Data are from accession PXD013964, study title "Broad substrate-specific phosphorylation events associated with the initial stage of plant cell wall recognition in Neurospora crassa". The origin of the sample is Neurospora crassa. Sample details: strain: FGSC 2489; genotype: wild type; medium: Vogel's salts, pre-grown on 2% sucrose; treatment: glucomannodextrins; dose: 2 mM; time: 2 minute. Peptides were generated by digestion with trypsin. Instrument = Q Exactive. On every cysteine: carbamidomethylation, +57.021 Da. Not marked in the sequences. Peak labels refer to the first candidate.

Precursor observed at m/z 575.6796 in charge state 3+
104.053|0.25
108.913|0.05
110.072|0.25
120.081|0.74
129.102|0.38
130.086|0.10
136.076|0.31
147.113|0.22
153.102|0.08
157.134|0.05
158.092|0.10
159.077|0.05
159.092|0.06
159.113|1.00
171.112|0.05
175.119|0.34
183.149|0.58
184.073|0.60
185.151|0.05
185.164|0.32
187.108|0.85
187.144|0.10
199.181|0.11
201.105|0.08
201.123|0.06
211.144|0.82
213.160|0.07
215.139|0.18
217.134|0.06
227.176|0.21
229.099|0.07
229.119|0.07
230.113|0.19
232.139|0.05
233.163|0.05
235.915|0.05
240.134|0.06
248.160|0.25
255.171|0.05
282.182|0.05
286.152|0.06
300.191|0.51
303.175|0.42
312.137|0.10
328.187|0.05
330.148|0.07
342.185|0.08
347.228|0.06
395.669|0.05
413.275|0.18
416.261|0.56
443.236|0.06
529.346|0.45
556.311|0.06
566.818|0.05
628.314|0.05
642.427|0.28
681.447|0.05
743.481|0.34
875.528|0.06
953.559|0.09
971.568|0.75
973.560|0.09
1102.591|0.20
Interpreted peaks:
ion	m/z
y1 +R	175.119
y2 +G	232.139
y3 +A	303.175
y4 +L	416.261
y5 +L	529.346
y6 +L	642.427
y7 +T	743.481
y9 +PM	971.568
y10 +M	1102.591
b2 +SV	187.108
b3 +L	300.191
b4 +L	413.275
y1-17	158.092
y3-17	286.152
y9-18	953.559
b3-18	282.182
a2	159.113
internal LP-28	183.149
internal VL-28	185.164
internal TL-28	187.144
internal LL-28	199.181
internal MP-28	201.105
internal LP	211.144
internal VL	213.160
internal TL	215.139
internal LL	227.176
internal MP	229.099
internal PMT-18	312.137
internal PMT	330.148
internal PLM	342.185
internal PMTLL	556.311
Imm-M	104.053
Peptide candidates: {"SVLLPLMPMTLLLAGR": 0.99}
Modified residues: none | Formula: C79H141N19O19S2 | Error: +4.5 ppm | Bond coverage: 12 of 15 | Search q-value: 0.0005 | From protein: Alpha-1,3-glucosyltransferase (NCU03317, Q7SEM7) | Residues: 439-454 | Observed mass: 1724.017 Da